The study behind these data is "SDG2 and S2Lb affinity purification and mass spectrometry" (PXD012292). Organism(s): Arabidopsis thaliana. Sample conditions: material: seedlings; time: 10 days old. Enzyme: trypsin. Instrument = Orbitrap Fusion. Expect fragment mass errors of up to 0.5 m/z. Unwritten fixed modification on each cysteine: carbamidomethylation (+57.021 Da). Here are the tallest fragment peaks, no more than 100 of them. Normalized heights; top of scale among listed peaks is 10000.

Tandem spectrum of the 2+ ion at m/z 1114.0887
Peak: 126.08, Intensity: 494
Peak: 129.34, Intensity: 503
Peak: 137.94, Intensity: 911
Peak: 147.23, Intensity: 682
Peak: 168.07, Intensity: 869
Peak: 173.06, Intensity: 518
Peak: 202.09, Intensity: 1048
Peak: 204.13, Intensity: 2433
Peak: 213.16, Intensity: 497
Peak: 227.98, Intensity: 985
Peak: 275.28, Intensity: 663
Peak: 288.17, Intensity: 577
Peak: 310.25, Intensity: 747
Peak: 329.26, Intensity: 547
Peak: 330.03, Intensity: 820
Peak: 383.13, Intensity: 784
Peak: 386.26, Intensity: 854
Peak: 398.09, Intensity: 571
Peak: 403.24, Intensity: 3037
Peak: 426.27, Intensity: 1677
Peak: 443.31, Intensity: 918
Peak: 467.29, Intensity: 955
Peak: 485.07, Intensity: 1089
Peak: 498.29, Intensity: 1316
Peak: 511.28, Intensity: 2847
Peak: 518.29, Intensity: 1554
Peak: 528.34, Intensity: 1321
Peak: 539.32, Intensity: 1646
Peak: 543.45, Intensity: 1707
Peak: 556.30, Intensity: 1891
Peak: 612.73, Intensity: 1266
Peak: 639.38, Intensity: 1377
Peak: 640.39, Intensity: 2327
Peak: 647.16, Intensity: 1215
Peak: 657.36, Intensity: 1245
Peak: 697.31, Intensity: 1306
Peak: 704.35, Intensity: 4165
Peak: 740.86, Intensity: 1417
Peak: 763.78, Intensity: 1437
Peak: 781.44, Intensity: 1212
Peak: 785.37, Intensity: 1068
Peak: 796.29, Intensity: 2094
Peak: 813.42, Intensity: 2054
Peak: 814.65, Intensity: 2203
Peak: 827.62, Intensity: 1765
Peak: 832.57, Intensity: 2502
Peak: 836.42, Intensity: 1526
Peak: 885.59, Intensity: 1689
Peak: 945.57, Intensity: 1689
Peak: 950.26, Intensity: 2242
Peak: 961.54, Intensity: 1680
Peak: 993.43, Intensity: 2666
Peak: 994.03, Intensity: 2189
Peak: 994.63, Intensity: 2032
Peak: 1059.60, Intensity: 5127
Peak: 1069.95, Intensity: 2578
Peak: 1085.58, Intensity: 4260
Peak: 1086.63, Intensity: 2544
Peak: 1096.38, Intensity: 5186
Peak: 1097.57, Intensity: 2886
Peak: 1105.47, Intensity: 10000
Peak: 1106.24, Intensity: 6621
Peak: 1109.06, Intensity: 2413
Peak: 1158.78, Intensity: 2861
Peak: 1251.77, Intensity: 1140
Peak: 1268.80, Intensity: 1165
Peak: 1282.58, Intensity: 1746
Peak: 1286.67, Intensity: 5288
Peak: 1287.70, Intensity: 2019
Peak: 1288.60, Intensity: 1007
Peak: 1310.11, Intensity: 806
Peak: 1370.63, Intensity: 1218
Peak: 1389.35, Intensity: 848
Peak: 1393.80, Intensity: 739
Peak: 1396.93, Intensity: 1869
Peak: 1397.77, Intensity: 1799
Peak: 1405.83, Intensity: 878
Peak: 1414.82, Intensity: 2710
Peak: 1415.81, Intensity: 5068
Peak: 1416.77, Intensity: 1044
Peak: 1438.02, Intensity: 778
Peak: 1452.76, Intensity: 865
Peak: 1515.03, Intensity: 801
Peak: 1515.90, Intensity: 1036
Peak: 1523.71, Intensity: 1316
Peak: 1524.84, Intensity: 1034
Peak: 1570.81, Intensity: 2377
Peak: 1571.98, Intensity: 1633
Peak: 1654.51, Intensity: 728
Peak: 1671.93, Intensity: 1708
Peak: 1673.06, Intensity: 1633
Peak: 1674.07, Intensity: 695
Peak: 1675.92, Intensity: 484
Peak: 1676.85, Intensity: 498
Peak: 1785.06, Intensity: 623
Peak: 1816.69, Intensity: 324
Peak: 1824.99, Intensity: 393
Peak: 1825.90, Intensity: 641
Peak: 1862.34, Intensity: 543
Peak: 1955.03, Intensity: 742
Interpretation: AGISNLTGVQGAVNIQGEDQKK
Certainty: 99%
Modifications: none; Chemical formula: C93H159N29O34; Calculated monoisotopic mass: 2226.1604 Da; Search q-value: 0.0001; Observed mass: 2226.163 Da
Marked peaks: 147.23 = y1+ | 275.28 = y2+ | 329.26 = b4+ | 386.26 = y3-NH3+ | 403.24 = y3+ | 426.27 = b5-NH3+ | 443.31 = b5+ | 518.29 = y4+ | 528.34 = a6+ | 539.32 = b6-NH3+ | 556.30 = b6+ | 639.38 = b7-H2O+ | 640.39 = b7-NH3+ | 647.16 = y5+ | 657.36 = b7+ | 697.31 = b8-NH3+ | 704.35 = y6+ | 785.37 = a9+ | 796.29 = b9-NH3+ | 813.42 = b9+ | 832.57 = y7+ | 836.42 = y16++ | 945.57 = y8+ | 950.26 = y18++ | 1059.60 = y9+ | 1105.47 = precursor-H2O++ | 1158.78 = y10+ | 1268.80 = y12-H2O+ | 1282.58 = b14+ | 1286.67 = y12+ | 1287.70 = y12+ 13C | 1414.82 = y13+ | 1523.71 = b16+ | 1524.84 = b16+ 13C | 1570.81 = y15+ | 1571.98 = y15+ 13C | 1671.93 = y16+ | 1673.06 = y16+ 13C | 1785.06 = y17+ | 1824.99 = b19+